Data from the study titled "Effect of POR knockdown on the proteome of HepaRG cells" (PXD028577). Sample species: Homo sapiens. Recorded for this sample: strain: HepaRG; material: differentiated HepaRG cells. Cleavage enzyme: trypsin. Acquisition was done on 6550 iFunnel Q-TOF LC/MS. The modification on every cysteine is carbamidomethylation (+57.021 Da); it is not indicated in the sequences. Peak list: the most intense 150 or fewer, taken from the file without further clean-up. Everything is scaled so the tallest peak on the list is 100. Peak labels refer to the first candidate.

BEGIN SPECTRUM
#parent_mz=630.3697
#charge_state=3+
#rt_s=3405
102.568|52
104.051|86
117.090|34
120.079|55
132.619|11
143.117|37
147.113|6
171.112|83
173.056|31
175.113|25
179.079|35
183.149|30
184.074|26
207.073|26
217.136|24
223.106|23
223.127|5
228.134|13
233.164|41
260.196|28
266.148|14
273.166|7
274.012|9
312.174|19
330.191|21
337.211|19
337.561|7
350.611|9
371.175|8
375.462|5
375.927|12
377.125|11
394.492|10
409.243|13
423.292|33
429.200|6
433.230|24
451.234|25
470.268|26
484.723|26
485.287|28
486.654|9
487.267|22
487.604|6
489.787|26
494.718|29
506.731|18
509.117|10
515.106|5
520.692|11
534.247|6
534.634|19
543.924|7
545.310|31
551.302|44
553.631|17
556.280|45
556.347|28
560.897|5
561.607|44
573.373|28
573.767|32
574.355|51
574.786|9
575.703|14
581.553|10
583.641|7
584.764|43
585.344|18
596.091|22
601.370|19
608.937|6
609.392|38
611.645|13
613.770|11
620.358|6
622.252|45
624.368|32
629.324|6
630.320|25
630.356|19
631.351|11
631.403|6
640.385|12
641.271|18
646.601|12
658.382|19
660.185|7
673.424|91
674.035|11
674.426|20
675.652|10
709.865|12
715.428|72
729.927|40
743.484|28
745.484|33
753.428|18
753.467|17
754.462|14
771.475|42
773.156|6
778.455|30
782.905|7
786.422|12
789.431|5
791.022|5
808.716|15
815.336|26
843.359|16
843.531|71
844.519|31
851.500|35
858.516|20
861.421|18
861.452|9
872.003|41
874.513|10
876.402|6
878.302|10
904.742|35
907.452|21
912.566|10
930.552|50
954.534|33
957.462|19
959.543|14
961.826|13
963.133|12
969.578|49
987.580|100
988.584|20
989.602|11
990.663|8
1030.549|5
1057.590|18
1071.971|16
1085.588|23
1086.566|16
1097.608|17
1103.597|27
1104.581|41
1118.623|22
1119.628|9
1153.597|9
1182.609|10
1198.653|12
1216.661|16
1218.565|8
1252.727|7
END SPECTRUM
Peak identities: 104.051: immonium M, 120.079: immonium F, 143.117: a2, 147.113: y1, 171.112: b2, 228.134: int. NL, 260.196: y2, 337.211: y6²⁺, 470.268: b5-H2O, 485.287: y10-H2O²⁺, 551.302: y11-NH3²⁺, 556.347: y5-H2O, 573.373: a6, 574.355: y5, 601.370: b6, 624.368: parent-H2O³⁺, 640.385: b7-H2O, 658.382: b7, 673.424: y6, 674.426: y6 isotope, 729.927: y15²⁺, 743.484: a8, 753.467: b8-H2O, 771.475: b8, 843.531: y8, 851.500: y17-NH3²⁺, 912.566: y9-H2O, 930.552: y9, 959.543: b10, 969.578: y10-H2O, 987.580: y10, 988.584: y10 isotope, 1085.588: b12-H2O, 1103.597: b12, 1118.623: y11, 1119.628: y11 isotope, 1198.653: b13-H2O, 1216.661: b13
Rank 1: IGFLGLGLMGSGIVSNLLK 99%
Formula: C87H149N21O23S | Calculated mass: 1888.0856 Da | Mass error: +0.9 ppm | Share of listed intensity explained: 39% | Bonds covered: 13 of 18 | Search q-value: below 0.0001 | Protein's organism: Homo sapiens | Measured neutral mass: 1888.087 Da | Residues the ladder does not order: I1-G2, F3-L4, G5-L6, S15-L17